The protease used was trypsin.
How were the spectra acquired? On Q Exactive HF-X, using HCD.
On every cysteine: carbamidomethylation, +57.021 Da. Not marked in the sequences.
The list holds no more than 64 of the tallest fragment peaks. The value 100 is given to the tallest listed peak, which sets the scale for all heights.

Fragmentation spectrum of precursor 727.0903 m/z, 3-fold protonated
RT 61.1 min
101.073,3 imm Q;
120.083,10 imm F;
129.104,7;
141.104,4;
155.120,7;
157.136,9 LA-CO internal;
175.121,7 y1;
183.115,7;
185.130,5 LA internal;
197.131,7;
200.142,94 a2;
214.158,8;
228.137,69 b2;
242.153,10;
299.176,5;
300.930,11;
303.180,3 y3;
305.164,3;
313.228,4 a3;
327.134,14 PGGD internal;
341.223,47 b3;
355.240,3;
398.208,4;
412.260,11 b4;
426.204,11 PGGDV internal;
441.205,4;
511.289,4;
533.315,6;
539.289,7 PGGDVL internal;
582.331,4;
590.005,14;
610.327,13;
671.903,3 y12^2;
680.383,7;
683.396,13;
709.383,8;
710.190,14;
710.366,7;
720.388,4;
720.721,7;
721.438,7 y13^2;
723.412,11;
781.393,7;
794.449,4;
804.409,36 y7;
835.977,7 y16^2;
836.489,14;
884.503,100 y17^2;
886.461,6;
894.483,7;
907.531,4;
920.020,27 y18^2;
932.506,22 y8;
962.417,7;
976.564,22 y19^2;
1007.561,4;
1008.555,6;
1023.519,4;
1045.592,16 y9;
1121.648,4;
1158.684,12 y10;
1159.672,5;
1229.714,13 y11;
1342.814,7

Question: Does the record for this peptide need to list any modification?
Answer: No modification to report.

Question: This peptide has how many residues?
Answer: Its length is 21 residues.

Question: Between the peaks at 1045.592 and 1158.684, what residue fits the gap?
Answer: The peaks are 113.092 apart, matching leucine or isoleucine (L/I) with residue mass 113.084.

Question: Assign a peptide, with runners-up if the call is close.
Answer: NILAPGGDVLALIKPQFEAGR (confidence 99%)

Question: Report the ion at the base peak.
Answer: m/z 884.503, ion y17^2, the last 17 residues (PGGDVLALIKPQFEAGR), charge 2+.

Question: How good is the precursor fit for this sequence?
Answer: The computed m/z is 727.0793; the error is therefore +15.1 ppm.